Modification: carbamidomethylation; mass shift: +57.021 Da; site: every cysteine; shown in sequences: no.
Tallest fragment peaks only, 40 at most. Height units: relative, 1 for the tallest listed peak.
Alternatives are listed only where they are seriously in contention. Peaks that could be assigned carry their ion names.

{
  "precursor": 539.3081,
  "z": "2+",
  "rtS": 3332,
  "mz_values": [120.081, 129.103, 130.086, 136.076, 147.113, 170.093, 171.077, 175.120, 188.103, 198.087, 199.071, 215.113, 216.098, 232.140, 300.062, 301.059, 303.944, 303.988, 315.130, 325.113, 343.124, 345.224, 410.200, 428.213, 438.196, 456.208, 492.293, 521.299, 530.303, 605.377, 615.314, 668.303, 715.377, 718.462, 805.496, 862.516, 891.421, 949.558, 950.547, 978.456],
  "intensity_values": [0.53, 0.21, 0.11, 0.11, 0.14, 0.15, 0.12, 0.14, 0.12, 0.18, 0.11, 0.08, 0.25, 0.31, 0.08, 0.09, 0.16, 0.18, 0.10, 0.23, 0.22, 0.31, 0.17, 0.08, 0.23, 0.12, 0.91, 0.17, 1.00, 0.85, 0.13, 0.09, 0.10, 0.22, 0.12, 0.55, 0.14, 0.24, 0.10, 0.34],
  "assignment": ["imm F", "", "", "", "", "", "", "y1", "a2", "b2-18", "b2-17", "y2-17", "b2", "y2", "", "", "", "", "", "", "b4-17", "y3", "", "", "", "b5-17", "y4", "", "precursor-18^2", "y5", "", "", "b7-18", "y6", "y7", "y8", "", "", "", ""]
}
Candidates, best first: {"QSGSLLFIGR": "99%"}
Theoretical neutral mass: 1076.5978 Da; Intensity explained: 65%; Cleavages seen: 8 of 9; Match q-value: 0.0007; Precursor neutral mass: 1076.602 Da; Stretches of unproven order: Q1-S2

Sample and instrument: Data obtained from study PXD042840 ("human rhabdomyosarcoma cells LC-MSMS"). Sample source (organism): Homo sapiens. Conditions of this sample: strain: RD cell line; EV-A71 strain H; material: cells; medium: DMEM with 2% FBS; treatment: EV-A71 infection + vehicle (PBS); dose: MOI 0.01; time: 24 h. The protease here was trypsin. The instrument was Q Exactive HF, and the fragmentation method was HCD.